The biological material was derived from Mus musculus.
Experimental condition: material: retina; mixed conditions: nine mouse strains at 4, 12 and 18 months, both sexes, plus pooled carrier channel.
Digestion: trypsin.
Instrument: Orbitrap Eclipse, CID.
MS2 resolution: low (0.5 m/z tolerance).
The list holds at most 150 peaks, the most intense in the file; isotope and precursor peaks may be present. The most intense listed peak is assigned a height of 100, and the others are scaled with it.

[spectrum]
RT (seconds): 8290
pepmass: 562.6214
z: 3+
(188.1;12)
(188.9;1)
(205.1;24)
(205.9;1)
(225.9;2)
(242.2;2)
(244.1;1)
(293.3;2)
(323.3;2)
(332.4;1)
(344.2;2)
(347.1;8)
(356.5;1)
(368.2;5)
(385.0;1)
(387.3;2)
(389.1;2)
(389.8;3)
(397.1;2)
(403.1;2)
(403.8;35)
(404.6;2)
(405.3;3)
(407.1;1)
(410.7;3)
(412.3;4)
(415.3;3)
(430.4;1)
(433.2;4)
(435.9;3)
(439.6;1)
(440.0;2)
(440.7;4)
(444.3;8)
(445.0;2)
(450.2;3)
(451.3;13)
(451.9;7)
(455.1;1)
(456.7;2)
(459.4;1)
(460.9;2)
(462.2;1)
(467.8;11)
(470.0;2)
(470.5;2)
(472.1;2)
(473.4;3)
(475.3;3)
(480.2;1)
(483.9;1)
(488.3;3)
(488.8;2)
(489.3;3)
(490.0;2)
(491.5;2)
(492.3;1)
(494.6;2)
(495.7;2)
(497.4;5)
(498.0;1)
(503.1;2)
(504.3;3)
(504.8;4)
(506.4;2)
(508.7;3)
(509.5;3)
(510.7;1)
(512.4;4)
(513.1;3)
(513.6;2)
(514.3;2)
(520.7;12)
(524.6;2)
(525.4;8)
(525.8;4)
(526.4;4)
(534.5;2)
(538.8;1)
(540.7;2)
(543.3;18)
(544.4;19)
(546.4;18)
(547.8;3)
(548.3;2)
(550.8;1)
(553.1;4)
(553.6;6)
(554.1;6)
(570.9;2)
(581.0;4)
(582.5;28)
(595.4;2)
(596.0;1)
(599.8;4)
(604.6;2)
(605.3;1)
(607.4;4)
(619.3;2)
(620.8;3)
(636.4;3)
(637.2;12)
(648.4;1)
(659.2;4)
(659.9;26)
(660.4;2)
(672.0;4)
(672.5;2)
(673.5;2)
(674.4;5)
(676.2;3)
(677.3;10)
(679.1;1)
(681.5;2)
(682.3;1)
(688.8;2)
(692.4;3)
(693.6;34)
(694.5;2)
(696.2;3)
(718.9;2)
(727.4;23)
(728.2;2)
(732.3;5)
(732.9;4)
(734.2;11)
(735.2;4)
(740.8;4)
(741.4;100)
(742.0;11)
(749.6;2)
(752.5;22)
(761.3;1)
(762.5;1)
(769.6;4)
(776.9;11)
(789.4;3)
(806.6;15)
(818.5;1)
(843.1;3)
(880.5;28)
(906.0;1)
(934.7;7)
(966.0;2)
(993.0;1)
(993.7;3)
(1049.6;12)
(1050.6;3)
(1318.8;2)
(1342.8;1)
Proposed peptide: [+304.2071]-GLAFIQDPDGYW 0.99
Modifications: a TMTpro tag on the N-terminus; Molecular formula: C74[13C]7H113N15[15N]2O22; Theoretical neutral mass: 1684.8422 Da; Mass error: +0.1 ppm; Matched intensity: 44%; Backbone bonds with an ion: 8 of 11; Taxon: Mus musculus; Observed mass: 1684.842 Da; Order taken from the database: G1-L2, P8-G10
Labelled peaks: [(205.1, "y1"), (368.2, "y2"), (637.2, "y5"), (752.5, "y6"), (880.5, "y7"), (475.3, "b2"), (546.4, "b3"), (693.6, "b4"), (806.6, "b5"), (403.8, "b5^2"), (934.7, "b6"), (467.8, "b6^2"), (1049.6, "b7"), (1318.8, "b10"), (659.9, "b10^2"), (741.4, "b11^2"), (734.2, "y6-18"), (694.5, "b4 isotope"), (735.2, "y6-18 isotope"), (1050.6, "b7 isotope")]